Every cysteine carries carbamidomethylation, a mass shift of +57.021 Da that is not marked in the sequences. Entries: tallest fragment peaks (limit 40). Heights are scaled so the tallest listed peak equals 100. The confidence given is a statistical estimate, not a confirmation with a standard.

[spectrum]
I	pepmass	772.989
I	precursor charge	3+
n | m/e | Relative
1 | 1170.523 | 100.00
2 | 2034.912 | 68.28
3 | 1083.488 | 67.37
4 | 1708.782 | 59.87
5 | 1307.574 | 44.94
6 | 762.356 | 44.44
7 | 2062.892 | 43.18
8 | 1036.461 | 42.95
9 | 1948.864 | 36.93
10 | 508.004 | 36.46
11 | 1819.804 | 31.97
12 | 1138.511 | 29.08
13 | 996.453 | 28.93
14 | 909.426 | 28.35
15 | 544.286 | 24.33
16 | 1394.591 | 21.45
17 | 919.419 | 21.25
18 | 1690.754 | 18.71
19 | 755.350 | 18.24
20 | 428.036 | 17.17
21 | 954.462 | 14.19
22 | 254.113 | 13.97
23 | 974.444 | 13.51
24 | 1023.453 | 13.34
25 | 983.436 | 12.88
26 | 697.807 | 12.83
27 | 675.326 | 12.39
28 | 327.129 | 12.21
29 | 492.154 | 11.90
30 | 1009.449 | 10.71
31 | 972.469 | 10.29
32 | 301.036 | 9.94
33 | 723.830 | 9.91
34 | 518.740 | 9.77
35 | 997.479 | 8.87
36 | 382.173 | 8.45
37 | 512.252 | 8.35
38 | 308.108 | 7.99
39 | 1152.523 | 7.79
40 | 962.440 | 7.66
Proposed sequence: S(+79.97)PSQESNLSHSSSFSMSFER(+6.02), probability 75%; SPS(+79.97)QESNLSHSSSFSMSFER(+6.02), probability 20%
Source protein: Transcription factor HIVEP2 (HIVEP2, P31629) | Protein's organism: Homo sapiens
Fragment assignments, assuming the first: 254.113 -> b3-H3PO4; 382.173 -> b4-H3PO4; 544.286 -> y4; 675.326 -> y5; 697.807 -> y12^2+; 762.356 -> y6; 909.426 -> y7; 919.419 -> y16^2+; 974.444 -> y17-H2O^2+; 983.436 -> y17^2+; 996.453 -> y8; 1083.488 -> y9; 1152.523 -> y10-H2O; 1170.523 -> y10; 1307.574 -> y11; 1394.591 -> y12; 1690.754 -> y15-H2O; 1708.782 -> y15; 1819.804 -> y16-H2O; 1948.864 -> y17-NH3; 2034.912 -> y18-H2O

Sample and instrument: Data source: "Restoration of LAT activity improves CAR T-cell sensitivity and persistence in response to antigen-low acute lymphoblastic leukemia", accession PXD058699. Sample organism: Homo sapiens. Digestion was done with trypsin. Data were collected on Q Exactive HF-X. Where isotope peaks gave a fragment's charge, it was converted to its singly charged m/z.